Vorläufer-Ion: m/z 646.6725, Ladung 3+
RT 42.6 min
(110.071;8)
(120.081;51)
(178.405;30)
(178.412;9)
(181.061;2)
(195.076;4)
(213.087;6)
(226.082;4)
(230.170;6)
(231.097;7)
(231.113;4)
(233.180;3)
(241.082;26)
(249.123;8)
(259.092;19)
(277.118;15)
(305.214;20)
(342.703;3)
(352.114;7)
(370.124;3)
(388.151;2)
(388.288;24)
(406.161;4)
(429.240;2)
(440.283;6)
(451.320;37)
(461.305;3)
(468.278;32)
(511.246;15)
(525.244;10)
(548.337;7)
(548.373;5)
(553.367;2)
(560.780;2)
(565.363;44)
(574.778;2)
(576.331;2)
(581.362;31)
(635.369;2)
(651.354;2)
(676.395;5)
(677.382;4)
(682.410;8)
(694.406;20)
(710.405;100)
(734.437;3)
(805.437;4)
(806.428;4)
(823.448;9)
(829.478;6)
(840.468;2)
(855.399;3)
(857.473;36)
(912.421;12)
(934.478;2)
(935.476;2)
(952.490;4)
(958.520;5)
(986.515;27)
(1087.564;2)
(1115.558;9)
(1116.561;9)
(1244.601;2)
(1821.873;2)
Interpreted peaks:
* 120.081 = immonium F
* 231.097 = internal-EE-CO
* 241.082 = internal-EE-H2O
* 249.123 = internal-EF-CO
* 259.092 = internal-EE
* 277.118 = internal-EF
* 305.214 = whole tag
* 388.151 = internal-EFE-H2O
* 406.161 = internal-EFE
* 440.283 = a1
* 451.320 = y1
* 468.278 = b1
* 548.337 = y2-NH3
* 553.367 = a2
* 565.363 = y2
* 581.362 = b2
* 676.395 = y3-H2O
* 677.382 = y3-NH3
* 682.410 = a3
* 694.406 = y3
* 710.405 = b3
* 805.437 = y4-H2O
* 806.428 = y4-NH3
* 823.448 = y4
* 829.478 = a4
* 857.473 = b4
* 934.478 = y5-H2O
* 935.476 = y5-H2O 13C
* 952.490 = y5
* 958.520 = a5
* 986.515 = b5
* 1087.564 = a6
* 1115.558 = b6
* 1116.561 = b6 13C
* 1244.601 = b7
Suggested sequence: (tmtpro)-YLEFEEEENK(tmtpro)
Match probability: 0.99
Also possible: none found
Monoisotopic mass: 1936.9915 Da
Share of listed intensity explained: 76%
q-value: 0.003
Protein: Glomulin (GLMN, Q92990)
Protein's organism: Homo sapiens
Order taken from the database: none

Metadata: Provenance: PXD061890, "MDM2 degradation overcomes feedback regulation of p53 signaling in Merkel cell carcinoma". The biological source of the sample is Homo sapiens. The digest was prepared with trypsin. Which instrument and fragmentation? Orbitrap Fusion Lumos and HCD.